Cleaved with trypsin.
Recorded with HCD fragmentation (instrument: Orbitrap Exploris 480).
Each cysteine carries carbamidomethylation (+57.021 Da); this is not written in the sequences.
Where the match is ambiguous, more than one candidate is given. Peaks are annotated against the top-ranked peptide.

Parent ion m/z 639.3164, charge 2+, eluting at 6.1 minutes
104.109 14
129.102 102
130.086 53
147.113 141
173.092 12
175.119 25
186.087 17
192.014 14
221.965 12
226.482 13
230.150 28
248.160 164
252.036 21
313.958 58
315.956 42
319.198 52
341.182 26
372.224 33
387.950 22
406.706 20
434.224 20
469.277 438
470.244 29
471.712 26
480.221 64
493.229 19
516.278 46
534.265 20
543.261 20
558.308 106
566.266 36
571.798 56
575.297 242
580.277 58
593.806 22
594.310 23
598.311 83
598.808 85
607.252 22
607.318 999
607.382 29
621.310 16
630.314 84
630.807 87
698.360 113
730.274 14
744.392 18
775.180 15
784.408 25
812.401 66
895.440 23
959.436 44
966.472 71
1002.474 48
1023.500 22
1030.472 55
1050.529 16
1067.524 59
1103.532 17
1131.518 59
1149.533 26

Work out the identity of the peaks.
y1-H2O (129.102), y1-NH3 (130.086), y1 (147.113), b2 (186.087), y2-H2O (230.150), y2 (248.160), y3 (319.198), b7²⁺ (406.706), b4 (470.244), b8-NH3²⁺ (471.712), b8²⁺ (480.221), y5-CH4SO (516.278), b10²⁺ (566.266), y5 (580.277), prec-CH4SO²⁺ (607.318), prec-H2O²⁺ (630.314), prec-NH3²⁺ (630.807), b6 (698.360), y7-CH4SO (744.392), a7 (784.408), b7 (812.401), b8-CH4SO (895.440), b8 (959.436), b9-CH4SO (966.472), a9 (1002.474), b9 (1030.472), b10-CH4SO (1067.524), a10 (1103.532), b10 (1131.518)

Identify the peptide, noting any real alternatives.
- ANQRLDNM[Oxidation]ATK (0.99)

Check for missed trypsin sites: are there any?
1, namely after R4.

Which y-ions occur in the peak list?
y1, y2, y3 and y5.

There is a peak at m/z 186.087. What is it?
The m/z 186.087 peak is b2, meaning the first 2 residues (AN), charge 1+.

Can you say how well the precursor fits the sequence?
The deviation from the calculated m/z of 639.3170 is -0.9 ppm.